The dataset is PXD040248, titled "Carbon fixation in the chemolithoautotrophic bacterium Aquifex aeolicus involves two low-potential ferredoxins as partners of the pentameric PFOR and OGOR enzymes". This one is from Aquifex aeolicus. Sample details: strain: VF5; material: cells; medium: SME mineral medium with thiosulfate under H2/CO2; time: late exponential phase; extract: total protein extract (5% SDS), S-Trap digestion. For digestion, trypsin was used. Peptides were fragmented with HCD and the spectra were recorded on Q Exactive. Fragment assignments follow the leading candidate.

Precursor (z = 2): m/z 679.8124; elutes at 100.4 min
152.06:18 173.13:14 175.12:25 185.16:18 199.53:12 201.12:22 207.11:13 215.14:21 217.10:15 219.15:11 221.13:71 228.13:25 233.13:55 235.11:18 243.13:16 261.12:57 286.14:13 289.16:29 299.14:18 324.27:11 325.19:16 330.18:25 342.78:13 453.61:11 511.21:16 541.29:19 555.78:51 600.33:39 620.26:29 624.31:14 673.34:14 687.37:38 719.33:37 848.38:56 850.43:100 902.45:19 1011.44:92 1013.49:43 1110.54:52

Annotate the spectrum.
ion	m/z
y1	175.12
y2	289.16
y5	620.26
y6	719.33
y7	848.38
y8	1011.44
b2	235.11
b2-H2O	217.10
b3-H2O	330.18
a2	207.11

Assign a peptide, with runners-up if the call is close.
* FSIYEVTDDNR - very strong
Likely co-fragmented peptide: TFPYYSPNIEK/2 at m/z 679.83, with y5 600.33, y6 687.37, y7 850.43, y8 1013.49, y9 1110.54